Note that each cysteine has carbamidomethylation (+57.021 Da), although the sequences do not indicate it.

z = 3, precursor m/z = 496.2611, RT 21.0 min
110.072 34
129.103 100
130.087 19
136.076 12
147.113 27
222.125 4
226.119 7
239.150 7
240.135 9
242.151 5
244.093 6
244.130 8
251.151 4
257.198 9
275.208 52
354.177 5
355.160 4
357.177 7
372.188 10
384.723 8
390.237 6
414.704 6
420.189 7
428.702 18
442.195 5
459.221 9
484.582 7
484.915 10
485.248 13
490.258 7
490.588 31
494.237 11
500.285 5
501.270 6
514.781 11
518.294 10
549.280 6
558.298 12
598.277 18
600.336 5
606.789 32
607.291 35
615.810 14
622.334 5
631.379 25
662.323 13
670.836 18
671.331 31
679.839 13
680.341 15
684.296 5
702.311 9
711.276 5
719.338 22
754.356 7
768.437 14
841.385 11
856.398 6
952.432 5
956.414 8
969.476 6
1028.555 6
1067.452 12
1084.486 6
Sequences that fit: {"KQDSPYHLQDKK": 0.99}
Formula: C65H103N19O21 | Explained intensity: 88% | From protein: Protein AKNAD1 (AKNAD1, Q5T1N1) | Precursor neutral mass: 1485.761 Da
Assigned peaks: 147.113 y_1; 275.208 y_2; 390.237 y_3; 518.294 y_4; 631.379 y_5; 768.437 y_6; 384.723 y_6++; 1028.555 y_8; 514.781 y_8++; 558.298 y_9++; 615.810 y_10++; 679.839 y_11++; 372.188 b_3; 459.221 b_4; 719.338 b_6; 856.398 b_7; 428.702 b_7++; 969.476 b_8; 485.248 b_8++; 606.789 b_10++; 670.836 b_11++; 129.103 y_1-H2O; 130.087 y_1-NH3; 257.198 y_2-H2O; 500.285 y_4-H2O; 501.270 y_4-NH3; 671.331 y_11-NH3++; 239.150 b_2-H2O; 240.135 b_2-NH3; 354.177 b_3-H2O; 355.160 b_3-NH3; 442.195 b_4-NH3; 702.311 b_6-NH3; 420.189 b_7-NH3++; 598.277 b_10-NH3++; 662.323 b_11-NH3++; 490.258 p-H2O+++; 490.588 p-NH3+++; 242.151 int(LQ); 244.093 int(QD); 244.130 int(DK); 251.151 int(HL); 357.177 int(LQD); 494.237 int(HLQD); 754.356 int(PYHLQD); 110.072 imm H; 136.076 imm Y; 607.291 b_10++ isotope; 680.341 y_11++ isotope

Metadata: In terms of species, the sample is from Homo sapiens. The method of fragmentation was HCD.